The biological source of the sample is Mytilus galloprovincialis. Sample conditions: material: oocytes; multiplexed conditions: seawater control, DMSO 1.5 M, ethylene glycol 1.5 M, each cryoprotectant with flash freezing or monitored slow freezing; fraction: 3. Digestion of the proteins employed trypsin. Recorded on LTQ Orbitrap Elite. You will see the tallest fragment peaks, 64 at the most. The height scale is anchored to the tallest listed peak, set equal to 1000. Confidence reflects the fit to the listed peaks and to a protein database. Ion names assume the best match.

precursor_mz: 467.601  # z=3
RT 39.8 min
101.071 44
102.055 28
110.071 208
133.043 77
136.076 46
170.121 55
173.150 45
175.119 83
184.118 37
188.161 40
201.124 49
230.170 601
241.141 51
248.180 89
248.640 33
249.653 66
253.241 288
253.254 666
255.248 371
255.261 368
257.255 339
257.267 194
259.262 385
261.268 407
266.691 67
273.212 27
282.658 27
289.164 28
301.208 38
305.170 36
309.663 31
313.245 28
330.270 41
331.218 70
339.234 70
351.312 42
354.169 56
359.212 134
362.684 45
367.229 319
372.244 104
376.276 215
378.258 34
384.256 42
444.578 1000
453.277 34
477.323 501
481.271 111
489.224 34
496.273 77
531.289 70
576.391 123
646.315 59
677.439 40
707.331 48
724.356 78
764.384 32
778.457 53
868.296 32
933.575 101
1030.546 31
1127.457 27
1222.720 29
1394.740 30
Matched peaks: y1 376.276, y2 477.323, y3 576.391, y4 677.439, b1 367.229, b1(2+) 184.118, b2 481.271, b2(2+) 241.141, b3(2+) 305.170, b4 724.356, b4(2+) 362.684, b4-17 707.331, b4-17(2+) 354.169, a1 339.234, a2 453.277, imm(Q) 101.071, imm(H) 110.071, tag ion 230.170
Candidate: [+229.1629]-HNQDTVTK[+229.1629] (0.99)
PTMs: a TMT 6/10/11-plex tag on the N-terminus and a TMT 6/10/11-plex tag on K8
Elemental formula: C54[13C]8H103N15[15N]2O19
Calculated mass: 1399.7825 Da
Explained intensity: 31%
Bonds covered: 7 of 7
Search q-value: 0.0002
From protein: ODAD1 central coiled coil region domain-containing protein (MGAL_10B011298, A0A8B6CX54)
Organism: Mytilus galloprovincialis
Precursor neutral mass: 1399.781 Da